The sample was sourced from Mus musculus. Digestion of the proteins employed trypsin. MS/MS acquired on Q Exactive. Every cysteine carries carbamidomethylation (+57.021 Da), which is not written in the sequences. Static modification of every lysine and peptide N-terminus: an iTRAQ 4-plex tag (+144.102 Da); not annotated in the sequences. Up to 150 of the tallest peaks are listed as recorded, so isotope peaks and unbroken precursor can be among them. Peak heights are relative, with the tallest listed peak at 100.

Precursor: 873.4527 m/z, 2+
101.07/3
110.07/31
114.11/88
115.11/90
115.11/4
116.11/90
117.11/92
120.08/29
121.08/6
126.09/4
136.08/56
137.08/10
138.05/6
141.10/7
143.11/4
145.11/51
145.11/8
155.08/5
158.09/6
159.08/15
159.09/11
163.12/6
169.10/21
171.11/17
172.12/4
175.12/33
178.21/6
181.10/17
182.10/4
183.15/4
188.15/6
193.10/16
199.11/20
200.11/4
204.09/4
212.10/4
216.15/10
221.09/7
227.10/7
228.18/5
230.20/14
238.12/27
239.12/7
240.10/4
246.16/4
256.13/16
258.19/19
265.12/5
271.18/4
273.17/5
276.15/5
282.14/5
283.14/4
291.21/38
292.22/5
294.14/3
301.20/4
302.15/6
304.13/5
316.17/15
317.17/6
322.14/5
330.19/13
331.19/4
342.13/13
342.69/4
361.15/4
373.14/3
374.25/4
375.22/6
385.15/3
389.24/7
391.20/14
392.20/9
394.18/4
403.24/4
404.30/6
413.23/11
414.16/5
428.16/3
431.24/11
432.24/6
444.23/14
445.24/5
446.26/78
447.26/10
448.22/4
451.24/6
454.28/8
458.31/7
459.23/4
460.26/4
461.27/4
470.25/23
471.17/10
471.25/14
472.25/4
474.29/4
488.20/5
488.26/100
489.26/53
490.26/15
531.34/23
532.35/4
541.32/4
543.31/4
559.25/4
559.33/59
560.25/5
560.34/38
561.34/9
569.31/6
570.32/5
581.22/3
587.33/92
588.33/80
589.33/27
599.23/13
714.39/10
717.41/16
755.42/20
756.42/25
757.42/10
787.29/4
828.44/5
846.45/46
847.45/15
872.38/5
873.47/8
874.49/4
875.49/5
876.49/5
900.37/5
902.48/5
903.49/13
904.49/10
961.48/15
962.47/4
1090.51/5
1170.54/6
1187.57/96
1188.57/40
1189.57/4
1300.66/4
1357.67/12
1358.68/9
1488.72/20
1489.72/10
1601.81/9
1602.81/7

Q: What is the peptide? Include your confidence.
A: IMGIPEDEQMGLLR
Assignment confidence: firm

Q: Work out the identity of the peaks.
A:
| m/z | ion |
|---|---|
| 175.12 | y1 |
| 458.31 | y4 |
| 717.41 | y6 |
| 846.45 | y7 |
| 961.48 | y8 |
| 1090.51 | y9 |
| 1187.57 | y10 |
| 1300.66 | y11 |
| 1357.67 | y12 |
| 1488.72 | y13 |
| 258.19 | b1 |
| 389.24 | b2 |
| 446.26 | b3 |
| 559.33 | b4 |
| 158.09 | y1-NH3 |
| 271.18 | y2-NH3 |
| 828.44 | y7-H2O |
| 1170.54 | y10-NH3 |
| 230.20 | a1 |
| 531.34 | a4 |
| 302.15 | internal-MGI |
| 342.13 | internal-PED |
| 373.14 | internal-DEQ |
| 471.17 | internal-PEDE |
| 599.23 | internal-PEDEQ |
| 101.07 | imm. Q |
| 145.11 | whole tag |
| 114.11 | tag reporter |
| 115.11 | tag reporter |
| 115.11 | tag reporter |
| 116.11 | tag reporter |
| 117.11 | tag reporter |
| 447.26 | b3 iso1 |
| 532.35 | a4 iso1 |
| 560.34 | b4 iso1 |
| 561.34 | b4 iso2 |
| 847.45 | y7 iso1 |
| 962.47 | y8 iso1 |
| 1188.57 | y10 iso1 |
| 1189.57 | y10 iso2 |
| 1358.68 | y12 iso1 |
| 1489.72 | y13 iso1 |

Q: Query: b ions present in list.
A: b1, b2, b3 and b4.

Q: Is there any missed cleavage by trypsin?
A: None present.

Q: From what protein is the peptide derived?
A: Myosin-9 (Myh9, Q8VDD5), residues 328 to 341.

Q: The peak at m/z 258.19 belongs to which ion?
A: mz=258.19; ion=b1; description=the first residue (I), charge 1+